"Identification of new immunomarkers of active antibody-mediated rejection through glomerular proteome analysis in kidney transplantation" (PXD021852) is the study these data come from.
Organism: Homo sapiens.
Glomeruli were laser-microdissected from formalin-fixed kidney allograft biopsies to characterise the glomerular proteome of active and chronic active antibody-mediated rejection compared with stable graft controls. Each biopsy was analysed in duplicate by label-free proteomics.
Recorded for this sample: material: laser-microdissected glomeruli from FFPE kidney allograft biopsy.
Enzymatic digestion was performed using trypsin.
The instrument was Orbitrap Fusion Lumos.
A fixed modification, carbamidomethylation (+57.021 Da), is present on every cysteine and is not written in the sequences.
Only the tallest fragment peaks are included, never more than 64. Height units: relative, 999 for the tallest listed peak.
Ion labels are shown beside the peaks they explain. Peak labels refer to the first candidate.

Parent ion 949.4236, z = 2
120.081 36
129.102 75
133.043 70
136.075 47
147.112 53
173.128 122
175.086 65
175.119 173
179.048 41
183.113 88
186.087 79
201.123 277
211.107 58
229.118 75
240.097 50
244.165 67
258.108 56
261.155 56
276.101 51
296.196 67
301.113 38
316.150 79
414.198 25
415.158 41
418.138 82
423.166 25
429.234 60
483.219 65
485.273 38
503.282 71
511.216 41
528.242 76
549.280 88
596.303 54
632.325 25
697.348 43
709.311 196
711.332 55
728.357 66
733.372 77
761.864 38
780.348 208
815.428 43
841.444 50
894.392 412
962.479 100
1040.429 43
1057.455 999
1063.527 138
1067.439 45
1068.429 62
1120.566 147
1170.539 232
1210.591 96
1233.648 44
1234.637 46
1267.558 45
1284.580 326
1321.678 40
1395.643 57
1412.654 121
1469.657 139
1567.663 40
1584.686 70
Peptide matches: not identified
Observed mass: 1896.833 Da